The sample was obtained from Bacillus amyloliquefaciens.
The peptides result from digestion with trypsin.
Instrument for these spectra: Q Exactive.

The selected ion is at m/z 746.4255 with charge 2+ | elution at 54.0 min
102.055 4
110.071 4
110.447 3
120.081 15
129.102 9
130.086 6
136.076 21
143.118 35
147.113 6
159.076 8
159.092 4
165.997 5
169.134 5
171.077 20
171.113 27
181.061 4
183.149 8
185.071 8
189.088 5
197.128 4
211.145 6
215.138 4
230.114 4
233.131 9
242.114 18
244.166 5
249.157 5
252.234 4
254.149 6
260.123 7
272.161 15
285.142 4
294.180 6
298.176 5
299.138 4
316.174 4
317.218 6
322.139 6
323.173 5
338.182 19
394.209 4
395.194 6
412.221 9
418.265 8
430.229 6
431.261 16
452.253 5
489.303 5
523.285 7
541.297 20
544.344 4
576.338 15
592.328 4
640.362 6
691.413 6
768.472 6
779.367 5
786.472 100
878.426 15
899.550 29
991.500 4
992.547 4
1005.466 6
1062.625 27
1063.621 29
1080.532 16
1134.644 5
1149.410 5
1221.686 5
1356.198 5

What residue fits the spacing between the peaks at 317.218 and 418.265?
They sit 101.047 apart, and that matches threonine (T) (residue mass 101.048).

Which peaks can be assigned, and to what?
147.113 y_1+, 317.218 y_3+, 418.265 y_4+, 489.303 y_5+, 576.338 y_6+, 786.472 y_8+, 899.550 y_9+, 1062.625 y_10+, 171.113 b_2+, 272.161 b_3+, 430.229 b_5+, 129.102 y_1-H2O+, 130.086 y_1-NH3+, 254.149 b_3-H2O+, 412.221 b_5-H2O+, 143.118 a_2+, 244.166 a_3+, 159.076 int(SA), 171.077 int(TS-H2O), 183.149 int(LP-CO), 189.088 int(TS), 197.128 int(IT-H2O), 211.145 int(LP), 215.138 int(IT), 242.114 int(TSA-H2O), 260.123 int(TSA), 298.176 int(PLS), 322.139 int(SAY), 541.297 int(PLSATA), 136.076 imm(Y), 1063.621 y_10+ isotope

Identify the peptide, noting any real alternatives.
GITSAYLPLSATAVK
Confidence: confident